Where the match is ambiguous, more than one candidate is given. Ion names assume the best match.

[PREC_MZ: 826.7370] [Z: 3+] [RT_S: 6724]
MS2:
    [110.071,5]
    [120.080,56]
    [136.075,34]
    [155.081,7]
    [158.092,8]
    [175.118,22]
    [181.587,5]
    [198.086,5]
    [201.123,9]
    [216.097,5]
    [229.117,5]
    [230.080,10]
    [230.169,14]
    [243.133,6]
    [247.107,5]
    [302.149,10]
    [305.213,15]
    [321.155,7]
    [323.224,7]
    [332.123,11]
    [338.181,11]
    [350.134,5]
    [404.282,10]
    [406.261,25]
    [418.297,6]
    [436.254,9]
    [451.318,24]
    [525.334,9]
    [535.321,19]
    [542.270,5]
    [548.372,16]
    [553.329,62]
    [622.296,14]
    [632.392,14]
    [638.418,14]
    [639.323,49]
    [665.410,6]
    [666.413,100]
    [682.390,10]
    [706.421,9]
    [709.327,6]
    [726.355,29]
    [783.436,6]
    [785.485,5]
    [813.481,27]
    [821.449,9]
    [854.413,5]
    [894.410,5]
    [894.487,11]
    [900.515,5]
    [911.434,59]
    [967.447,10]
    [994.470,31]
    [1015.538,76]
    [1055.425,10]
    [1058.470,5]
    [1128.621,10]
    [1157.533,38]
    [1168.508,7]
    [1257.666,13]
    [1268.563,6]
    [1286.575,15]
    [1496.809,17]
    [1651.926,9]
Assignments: F immonium = 120.080 | Y immonium = 136.075 | PG internal = 155.081 | y1-NH3 = 158.092 | y1 = 175.118 | QS-H2O internal = 198.086 | DL-CO internal = 201.123 | QS internal = 216.097 | DL internal = 229.117 | LE internal = 243.133 | PGF internal = 302.149 | whole tag = 305.213 | y2-NH3 = 321.155 | FSD-H2O internal = 332.123 | y2 = 338.181 | FSD internal = 350.134 | b1 = 406.261 | a2 = 525.334 | b2-H2O = 535.321 | y4 = 542.270 | b2 = 553.329 | y5-NH3 = 622.296 | a3 = 638.418 | y5 = 639.323 | b3 = 666.413 | y6-NH3 = 709.327 | y6 = 726.355 | a4 = 785.485 | b4 = 813.481 | y7 = 854.413 | y8-NH3 = 894.410 | b5 = 900.515 | y8 = 911.434 | y9-CH4SO = 994.470 | b6 = 1015.538 | y9 = 1058.470 | b7 = 1128.621 | y10-CH4SO = 1157.533 | b8 = 1257.666 | y11-CH4SO = 1286.575
Possible sequences: {"[TMTpro]-TFIFSDLEYM[Oxidation]GQSPGFYR": 0.99}
Chemical formula: C109[13C]7H165N23[15N]2O33S; Monoisotopic mass: 2477.1898 Da; Precursor mass error: -0.2 ppm; Share of listed intensity explained: 78%; Cleavages seen: 16 of 17; Organism: Mus musculus; Precursor neutral mass: 2477.189 Da

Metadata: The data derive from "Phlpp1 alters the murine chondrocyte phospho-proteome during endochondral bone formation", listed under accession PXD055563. The sample derives from Mus musculus. Conditions of this sample: material: chondrocytes; extract: total protein (unenriched); fraction: 11. Protein digestion was performed with trypsin. Analysis was carried out on Orbitrap Fusion Lumos.